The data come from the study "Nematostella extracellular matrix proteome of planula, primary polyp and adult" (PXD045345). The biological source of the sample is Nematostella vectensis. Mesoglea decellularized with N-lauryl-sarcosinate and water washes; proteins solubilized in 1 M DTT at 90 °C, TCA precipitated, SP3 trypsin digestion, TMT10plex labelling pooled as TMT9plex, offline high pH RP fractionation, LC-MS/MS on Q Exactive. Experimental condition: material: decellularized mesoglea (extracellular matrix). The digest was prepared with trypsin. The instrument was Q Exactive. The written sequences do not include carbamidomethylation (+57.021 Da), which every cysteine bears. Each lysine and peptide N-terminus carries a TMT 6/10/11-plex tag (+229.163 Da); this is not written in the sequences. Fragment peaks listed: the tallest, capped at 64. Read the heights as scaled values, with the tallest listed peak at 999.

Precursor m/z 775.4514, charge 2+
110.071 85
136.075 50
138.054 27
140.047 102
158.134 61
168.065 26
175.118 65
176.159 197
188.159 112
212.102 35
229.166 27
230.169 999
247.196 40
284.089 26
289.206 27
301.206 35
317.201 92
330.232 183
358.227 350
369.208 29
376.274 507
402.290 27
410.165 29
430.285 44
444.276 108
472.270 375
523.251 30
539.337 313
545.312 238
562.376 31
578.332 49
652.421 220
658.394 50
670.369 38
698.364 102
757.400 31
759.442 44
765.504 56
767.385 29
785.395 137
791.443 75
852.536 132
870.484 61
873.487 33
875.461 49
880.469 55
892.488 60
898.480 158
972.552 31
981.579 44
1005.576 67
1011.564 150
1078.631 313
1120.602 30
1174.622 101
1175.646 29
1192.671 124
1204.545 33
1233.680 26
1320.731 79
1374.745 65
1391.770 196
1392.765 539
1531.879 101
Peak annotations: 136.075 [immonium Y], 212.102 [internal NP], 230.169 [intact tag], 330.232 [a1], 358.227 [b1], 376.274 [y1], 444.276 [a2], 472.270 [b2], 539.337 [y2], 652.421 [y3], 670.369 [a4], 698.364 [b4], 757.400 [a5], 765.504 [y4], 767.385 [b5-H2O], 785.395 [b5], 852.536 [y5], 870.484 [a6], 880.469 [b6-H2O], 898.480 [b6], 981.579 [y6], 1011.564 [b7], 1078.631 [y7], 1174.622 [b8], 1175.646 [y8-NH3], 1192.671 [y8]
Matches:
- QNPESIIYK [0.99]
PTMs: only the fixed ones
Elemental formula: C65[13C]8H118N14[15N]2O20
Calculated monoisotopic mass: 1548.8917 Da
Precursor error: -2.3 ppm
Backbone bonds with an ion: 8 of 8
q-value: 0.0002
Protein's organism: Nematostella vectensis
Observed mass: 1548.888 Da
Stretches of unproven order: none